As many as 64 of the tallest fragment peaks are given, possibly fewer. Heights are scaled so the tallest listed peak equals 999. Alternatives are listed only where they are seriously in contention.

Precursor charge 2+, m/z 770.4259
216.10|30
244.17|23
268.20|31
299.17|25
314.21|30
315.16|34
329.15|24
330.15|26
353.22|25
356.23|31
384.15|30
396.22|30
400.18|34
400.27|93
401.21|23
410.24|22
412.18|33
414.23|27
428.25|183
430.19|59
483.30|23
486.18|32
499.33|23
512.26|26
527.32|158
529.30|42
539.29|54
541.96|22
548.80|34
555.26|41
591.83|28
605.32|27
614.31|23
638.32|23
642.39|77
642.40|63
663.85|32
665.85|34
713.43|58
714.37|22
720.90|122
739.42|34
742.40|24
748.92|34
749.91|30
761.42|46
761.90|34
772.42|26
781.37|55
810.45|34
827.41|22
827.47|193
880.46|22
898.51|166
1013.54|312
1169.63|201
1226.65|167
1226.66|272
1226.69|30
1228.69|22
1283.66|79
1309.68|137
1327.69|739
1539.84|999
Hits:
1. VLTGGVDANALQ[+0.9840]RPK 0.98
Modified residues: deamidation on Q12
Chemical formula: C66H114N20O22
Calculated monoisotopic mass: 1538.8417 Da
Error: -2.9 ppm
Explained intensity: 72%
Bonds covered: 13 of 14
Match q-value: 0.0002
Source protein: Transcription termination factor Rho (rho, A0A0H3CG88)
Organism: Caulobacter vibrioides
Neutral mass: 1538.837 Da
Residues the ladder does not order: P14-K15
Explained peaks: 216.10 = internal TGG, 244.17 = y2, 314.21 = b3, 329.15 = internal GGVD, 353.22 = b4-H2O, 400.18 = internal VDAN, 400.27 = y3, 410.24 = b5-H2O, 428.25 = b5, 527.32 = b6, 529.30 = y4, 605.32 = y12-NH3^2, 642.39 = y5, 713.43 = y6, 720.90 = y14^2, 761.42 = parent-H2O^2, 810.45 = y7-NH3, 827.47 = y7, 898.51 = y8, 1013.54 = y9, 1169.63 = y11, 1226.65 = y12, 1309.68 = y13-H2O, 1327.69 = y13, 1539.84 = parent

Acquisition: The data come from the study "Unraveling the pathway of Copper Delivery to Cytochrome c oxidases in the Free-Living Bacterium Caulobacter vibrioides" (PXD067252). The sample material stems from Caulobacter vibrioides NA1000. Sample details: strain: NA1000; material: whole cells. Proteolysis: trypsin. Measured on timsTOF Pro.